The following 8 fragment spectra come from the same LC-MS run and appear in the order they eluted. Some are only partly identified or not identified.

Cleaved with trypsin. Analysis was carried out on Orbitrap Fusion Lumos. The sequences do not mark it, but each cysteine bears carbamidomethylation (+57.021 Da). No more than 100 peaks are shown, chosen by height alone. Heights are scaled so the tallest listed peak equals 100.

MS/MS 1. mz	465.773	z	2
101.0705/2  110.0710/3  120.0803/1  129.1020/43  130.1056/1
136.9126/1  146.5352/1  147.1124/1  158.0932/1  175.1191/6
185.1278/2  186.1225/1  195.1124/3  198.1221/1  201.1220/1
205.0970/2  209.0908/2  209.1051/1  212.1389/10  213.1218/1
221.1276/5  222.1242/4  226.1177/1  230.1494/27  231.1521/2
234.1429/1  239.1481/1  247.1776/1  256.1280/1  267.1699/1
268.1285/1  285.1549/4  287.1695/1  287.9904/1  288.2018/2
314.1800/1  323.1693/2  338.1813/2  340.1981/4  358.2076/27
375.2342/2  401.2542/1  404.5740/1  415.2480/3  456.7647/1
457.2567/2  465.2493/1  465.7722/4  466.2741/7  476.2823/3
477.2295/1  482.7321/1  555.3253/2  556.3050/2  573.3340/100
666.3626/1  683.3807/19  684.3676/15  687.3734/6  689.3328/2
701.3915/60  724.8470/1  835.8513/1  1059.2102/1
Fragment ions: nothing assigned
Candidate peptides: no peptide assigned

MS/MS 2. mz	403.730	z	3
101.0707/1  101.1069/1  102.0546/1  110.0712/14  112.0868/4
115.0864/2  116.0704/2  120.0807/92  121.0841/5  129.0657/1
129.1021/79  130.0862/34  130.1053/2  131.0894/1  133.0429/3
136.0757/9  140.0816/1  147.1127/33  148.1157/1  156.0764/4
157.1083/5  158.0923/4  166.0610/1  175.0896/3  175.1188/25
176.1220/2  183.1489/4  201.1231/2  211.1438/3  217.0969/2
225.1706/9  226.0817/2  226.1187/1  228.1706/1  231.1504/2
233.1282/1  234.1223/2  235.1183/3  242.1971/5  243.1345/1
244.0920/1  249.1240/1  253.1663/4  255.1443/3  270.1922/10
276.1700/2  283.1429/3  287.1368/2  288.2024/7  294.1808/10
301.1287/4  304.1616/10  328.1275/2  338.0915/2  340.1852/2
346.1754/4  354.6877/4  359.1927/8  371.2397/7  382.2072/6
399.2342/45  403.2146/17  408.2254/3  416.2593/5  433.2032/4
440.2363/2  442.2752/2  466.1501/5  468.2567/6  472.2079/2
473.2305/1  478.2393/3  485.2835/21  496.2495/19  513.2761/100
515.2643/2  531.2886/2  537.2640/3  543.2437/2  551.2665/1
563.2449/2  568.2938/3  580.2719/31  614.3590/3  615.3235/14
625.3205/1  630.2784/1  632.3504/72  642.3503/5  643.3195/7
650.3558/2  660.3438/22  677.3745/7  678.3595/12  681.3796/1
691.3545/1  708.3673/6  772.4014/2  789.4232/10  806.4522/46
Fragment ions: nothing assigned
Candidate peptides: unidentified

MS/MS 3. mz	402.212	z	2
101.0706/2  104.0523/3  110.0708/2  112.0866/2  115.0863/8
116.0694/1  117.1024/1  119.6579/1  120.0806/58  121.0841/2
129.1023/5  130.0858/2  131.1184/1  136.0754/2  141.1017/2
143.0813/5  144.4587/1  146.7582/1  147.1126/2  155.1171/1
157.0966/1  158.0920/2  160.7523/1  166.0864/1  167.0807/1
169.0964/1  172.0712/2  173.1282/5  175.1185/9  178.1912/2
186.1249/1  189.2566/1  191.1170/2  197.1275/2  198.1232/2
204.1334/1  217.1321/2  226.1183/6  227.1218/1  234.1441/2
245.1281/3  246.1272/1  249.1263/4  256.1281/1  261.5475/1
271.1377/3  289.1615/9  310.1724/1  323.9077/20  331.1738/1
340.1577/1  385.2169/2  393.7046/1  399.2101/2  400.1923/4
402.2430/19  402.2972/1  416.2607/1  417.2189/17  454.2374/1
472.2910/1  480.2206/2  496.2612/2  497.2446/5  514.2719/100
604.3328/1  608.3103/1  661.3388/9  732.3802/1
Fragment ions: 514.2719 = y_5, 120.0806 = Imm-F, 417.2189 = y_4, 661.3388 = y_6, 289.1615 = y_3, 175.1185 = y_1, 115.0863 = a_2, 226.1183 = int PQ, 143.0813 = b_2, 497.2446 = b_5-H2O, 249.1263 = y_5-NH3²⁺, 400.1923 = y_4-NH3, 245.1281 = int FP, 217.1321 = int FP-CO, 198.1232 = int PQ-CO, 112.0866 = Imm-R-NH3, 101.0706 = Imm-Q, 158.0920 = y_1-NH3, 121.0841 = Imm-F 13C, 399.2101 = y_4-H2O, 331.1738 = y_6²⁺, 732.3802 = y_7, 227.1218 = int PQ 13C
Candidate peptides:
#1 AAFPQGGR	98%
Stretches of unproven order: none

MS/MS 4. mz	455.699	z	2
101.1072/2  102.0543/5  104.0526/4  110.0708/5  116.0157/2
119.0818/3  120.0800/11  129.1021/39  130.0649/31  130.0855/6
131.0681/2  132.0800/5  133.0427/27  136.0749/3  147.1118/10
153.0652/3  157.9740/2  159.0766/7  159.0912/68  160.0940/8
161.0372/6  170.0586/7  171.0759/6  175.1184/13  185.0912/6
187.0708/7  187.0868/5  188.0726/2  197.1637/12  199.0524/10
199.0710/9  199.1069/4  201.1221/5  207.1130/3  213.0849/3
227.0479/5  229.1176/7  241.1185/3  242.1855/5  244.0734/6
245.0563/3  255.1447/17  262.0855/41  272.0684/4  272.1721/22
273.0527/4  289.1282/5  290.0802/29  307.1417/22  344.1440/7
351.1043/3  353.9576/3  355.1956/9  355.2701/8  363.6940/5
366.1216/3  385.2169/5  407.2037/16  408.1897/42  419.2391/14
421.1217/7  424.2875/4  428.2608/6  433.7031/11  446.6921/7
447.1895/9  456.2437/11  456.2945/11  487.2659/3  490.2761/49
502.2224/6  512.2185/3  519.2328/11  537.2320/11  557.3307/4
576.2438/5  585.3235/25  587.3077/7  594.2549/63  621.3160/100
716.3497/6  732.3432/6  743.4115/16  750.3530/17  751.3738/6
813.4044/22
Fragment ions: nothing assigned
Candidate peptides: unidentified

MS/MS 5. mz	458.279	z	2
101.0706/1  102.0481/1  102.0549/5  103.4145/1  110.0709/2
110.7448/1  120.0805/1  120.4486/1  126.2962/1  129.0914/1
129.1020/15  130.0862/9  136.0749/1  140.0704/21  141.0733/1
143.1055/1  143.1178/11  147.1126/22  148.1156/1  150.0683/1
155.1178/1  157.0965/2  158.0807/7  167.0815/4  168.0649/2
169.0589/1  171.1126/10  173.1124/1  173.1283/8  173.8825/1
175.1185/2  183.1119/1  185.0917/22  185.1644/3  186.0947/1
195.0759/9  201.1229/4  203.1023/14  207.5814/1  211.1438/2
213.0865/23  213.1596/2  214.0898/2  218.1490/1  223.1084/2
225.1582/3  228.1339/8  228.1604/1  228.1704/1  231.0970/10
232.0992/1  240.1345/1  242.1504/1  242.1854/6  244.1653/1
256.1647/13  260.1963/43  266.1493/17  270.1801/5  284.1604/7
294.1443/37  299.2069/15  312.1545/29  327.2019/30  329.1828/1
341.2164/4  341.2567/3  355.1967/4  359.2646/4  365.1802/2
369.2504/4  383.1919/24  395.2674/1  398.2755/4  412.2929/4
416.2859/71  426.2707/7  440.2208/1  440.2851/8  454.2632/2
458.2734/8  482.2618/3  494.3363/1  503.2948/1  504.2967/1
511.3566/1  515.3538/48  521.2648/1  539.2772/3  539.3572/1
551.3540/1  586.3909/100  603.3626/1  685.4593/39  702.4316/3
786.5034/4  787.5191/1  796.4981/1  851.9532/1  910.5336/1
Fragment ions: nothing assigned
Candidate peptides: not identified

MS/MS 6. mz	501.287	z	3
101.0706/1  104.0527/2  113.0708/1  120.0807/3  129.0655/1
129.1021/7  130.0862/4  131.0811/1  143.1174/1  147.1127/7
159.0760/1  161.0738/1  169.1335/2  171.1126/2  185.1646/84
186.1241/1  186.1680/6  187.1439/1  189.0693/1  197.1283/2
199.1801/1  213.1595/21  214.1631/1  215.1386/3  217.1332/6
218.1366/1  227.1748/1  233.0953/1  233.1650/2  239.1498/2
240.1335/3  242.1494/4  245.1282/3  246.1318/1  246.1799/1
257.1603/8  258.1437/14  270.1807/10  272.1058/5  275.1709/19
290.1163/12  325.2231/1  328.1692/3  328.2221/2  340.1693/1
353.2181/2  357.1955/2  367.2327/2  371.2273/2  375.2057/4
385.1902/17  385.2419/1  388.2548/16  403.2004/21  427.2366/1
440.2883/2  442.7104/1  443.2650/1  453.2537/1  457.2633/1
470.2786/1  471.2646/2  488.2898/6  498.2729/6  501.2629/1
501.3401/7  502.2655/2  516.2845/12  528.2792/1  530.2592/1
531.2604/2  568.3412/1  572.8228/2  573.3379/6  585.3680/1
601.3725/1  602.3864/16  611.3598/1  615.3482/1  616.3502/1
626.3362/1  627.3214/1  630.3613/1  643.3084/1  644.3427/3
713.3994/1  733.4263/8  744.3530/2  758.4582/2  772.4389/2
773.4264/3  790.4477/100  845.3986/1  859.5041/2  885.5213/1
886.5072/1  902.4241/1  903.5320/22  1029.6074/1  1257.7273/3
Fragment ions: nothing assigned
Candidate peptides: no reliable match

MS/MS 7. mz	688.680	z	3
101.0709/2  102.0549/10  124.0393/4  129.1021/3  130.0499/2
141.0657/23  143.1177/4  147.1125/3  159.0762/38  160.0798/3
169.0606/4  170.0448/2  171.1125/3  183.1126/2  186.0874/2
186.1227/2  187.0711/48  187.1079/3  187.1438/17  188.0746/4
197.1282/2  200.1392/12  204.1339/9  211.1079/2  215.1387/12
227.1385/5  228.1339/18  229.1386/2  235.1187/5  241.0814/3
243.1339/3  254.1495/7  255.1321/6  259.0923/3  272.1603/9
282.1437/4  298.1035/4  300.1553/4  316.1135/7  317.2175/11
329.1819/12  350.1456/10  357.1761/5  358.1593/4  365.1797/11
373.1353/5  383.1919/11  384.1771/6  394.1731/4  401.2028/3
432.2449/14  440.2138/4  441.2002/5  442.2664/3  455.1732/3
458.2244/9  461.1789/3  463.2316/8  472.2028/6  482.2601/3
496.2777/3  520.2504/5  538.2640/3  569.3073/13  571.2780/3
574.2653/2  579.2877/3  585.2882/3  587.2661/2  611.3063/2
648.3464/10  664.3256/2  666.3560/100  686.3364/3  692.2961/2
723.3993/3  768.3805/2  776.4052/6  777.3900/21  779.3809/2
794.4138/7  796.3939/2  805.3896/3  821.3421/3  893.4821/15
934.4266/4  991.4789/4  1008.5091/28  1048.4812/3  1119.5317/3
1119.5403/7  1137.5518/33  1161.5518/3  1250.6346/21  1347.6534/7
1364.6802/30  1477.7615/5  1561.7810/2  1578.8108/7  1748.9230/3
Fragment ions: nothing assigned
Candidate peptides: unidentified

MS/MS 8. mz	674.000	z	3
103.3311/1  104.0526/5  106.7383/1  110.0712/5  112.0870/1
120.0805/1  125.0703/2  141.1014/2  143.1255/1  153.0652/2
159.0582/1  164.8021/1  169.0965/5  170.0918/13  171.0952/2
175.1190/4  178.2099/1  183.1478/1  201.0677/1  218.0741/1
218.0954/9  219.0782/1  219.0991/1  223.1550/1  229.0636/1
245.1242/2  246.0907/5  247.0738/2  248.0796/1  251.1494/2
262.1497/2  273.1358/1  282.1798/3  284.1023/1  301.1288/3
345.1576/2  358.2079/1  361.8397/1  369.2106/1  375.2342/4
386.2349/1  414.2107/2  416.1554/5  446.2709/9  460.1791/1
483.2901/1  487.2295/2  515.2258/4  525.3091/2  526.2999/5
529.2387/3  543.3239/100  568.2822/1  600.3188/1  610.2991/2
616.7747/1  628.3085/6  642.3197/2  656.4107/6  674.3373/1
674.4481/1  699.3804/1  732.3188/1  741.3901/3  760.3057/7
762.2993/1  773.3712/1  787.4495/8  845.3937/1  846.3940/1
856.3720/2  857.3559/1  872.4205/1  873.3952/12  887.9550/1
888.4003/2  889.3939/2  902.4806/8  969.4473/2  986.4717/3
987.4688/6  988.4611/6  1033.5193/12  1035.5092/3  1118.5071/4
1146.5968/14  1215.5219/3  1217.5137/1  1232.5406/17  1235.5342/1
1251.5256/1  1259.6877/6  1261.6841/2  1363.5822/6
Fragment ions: nothing assigned
Candidate peptides: none found
Seems to contain ions of: NMVDYHLIMDMIPAISR, charge 3, m/z 673.67; its peaks: 175.1190 = y_1, 246.0907 = b_2, 262.1497 = y_2, 345.1576 = b_3, 375.2342 = y_3, 446.2709 = y_4, 543.3239 = y_5, 656.4107 = y_6, 760.3057 = b_6, 787.4495 = y_7, 873.3952 = b_7, 902.4806 = y_8, 986.4717 = b_8, 1033.5193 = y_9, 1146.5968 = y_10, 1232.5406 = b_10, 1259.6877 = y_11, 1363.5822 = b_11